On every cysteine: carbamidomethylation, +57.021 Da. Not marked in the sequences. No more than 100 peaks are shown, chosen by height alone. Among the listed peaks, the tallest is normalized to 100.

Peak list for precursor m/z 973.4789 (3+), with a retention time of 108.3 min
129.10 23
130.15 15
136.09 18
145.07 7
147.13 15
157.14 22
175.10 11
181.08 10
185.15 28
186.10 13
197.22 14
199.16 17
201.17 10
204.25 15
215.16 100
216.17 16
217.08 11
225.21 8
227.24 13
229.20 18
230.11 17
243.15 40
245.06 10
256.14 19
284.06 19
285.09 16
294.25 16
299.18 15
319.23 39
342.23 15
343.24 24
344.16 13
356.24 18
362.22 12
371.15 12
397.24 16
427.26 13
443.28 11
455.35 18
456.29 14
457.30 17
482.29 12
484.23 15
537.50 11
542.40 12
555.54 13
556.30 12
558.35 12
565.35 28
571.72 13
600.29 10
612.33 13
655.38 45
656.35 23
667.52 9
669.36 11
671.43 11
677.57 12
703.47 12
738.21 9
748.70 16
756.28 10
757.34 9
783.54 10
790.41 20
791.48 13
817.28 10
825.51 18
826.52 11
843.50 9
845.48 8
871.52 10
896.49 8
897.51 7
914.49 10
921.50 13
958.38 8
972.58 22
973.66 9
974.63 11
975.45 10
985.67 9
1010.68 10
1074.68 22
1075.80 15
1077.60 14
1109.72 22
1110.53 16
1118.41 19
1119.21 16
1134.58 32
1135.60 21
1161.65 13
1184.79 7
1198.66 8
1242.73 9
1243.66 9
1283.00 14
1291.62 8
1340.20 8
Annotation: y1 +K = 147.13, y2 +F = 294.25, y3 +Y = 457.30, y4 +T = 558.35, y5 +P = 655.38, y7 +GL = 825.51, b2 +EI = 243.15, b3 +I = 356.24, y1-H2O = 129.10, b2-H2O = 225.21, a2 = 215.16, a4 = 443.28, immonium Y = 136.09, y5 isotope = 656.35, y7 isotope = 826.52
Leading candidate: EIIDNVTDMAHFFYIHFGLPTYFK
Match probability: 99%
Modified residues: none
Calculated monoisotopic mass: 2917.4149 Da
Intensity explained: 24%
Protein: 3-ketosteroid-9-alpha-monooxygenase, oxygenase component (kshA, A0R4R3)
Organism: Mycolicibacterium smegmatis
Neutral mass: 2917.415 Da
Residues whose order the peaks leave open: E1-I2, D4-F17, G18-L19

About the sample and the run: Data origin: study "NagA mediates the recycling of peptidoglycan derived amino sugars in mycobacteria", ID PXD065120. Material from Mycolicibacterium smegmatis was analysed. Recorded for this sample: material: whole cells; medium: Middlebrook 7H9; time: mid-exponential phase (OD600 0.8); genotype: wild type. Digestion of the proteins employed trypsin. Data acquired on Orbitrap Fusion. Low-resolution MS/MS; allow 0.5 m/z on fragment masses.